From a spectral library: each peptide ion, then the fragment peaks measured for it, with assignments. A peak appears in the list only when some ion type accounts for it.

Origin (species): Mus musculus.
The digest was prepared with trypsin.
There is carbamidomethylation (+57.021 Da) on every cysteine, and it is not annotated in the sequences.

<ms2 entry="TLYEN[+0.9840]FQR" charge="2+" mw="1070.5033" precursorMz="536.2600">
<data>
  <pt moz="101.071" y="4121" annotation="imm Q"/>
  <pt moz="102.055" y="370" annotation="imm E"/>
  <pt moz="120.081" y="2993" annotation="imm F"/>
  <pt moz="136.076" y="4096" annotation="imm Y"/>
  <pt moz="158.093" y="337" annotation="y1-NH3"/>
  <pt moz="175.119" y="2729" annotation="y1"/>
  <pt moz="187.144" y="9999" annotation="a2"/>
  <pt moz="197.128" y="683" annotation="b2-H2O"/>
  <pt moz="215.139" y="2147" annotation="b2"/>
  <pt moz="276.133" y="469" annotation="internal-FQ"/>
  <pt moz="303.177" y="361" annotation="y2"/>
  <pt moz="450.246" y="3708" annotation="y3"/>
  <pt moz="548.245" y="404" annotation="y4-NH3"/>
  <pt moz="565.272" y="3952" annotation="y4"/>
  <pt moz="694.312" y="2219" annotation="y5"/>
  <pt moz="857.377" y="5903" annotation="y6"/>
</data>
</ms2>
Estimated probability: 0.99